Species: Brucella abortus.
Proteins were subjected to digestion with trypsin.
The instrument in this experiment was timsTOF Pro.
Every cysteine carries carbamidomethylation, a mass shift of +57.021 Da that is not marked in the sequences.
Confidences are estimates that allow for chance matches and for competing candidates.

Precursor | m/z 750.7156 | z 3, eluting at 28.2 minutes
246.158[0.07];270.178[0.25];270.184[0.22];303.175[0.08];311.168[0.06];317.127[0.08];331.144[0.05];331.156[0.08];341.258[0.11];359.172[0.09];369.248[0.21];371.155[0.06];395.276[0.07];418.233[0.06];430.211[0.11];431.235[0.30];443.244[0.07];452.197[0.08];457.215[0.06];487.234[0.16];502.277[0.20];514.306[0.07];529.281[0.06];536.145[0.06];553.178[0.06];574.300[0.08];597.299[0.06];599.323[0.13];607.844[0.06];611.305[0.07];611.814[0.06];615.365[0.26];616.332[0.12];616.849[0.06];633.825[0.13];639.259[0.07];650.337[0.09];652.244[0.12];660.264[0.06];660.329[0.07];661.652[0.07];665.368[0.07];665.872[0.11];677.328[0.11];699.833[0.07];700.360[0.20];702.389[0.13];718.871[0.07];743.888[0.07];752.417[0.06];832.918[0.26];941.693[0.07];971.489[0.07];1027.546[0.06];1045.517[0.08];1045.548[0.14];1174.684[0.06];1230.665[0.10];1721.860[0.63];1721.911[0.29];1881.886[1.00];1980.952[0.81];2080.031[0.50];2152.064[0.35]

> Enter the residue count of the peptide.
Residues: 24.

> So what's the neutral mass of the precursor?
Applying (m/z − 1.00728) × 3 yields 2249.125 Da.

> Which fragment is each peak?
* 246.158 = y2
* 270.184 = b3
* 303.175 = y3
* 317.127 = internal VCG
* 341.258 = a4
* 369.248 = b4
* 430.211 = internal AVVC
* 431.235 = y5
* 502.277 = y6
* 529.281 = b5
* 615.365 = y7
* 665.368 = y15++
* 665.872 = y15++ isotope
* 702.389 = y8
* 832.918 = y18++
* 971.489 = y11-NH3
* 1027.546 = y12-H2O
* 1045.548 = y12
* 1230.665 = y14
* 1721.860 = y19
* 1881.886 = y20
* 1980.952 = y21
* 2080.031 = y22

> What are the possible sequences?
1) VAVVCGYGDVGKGSAQSLAGAGAR - secure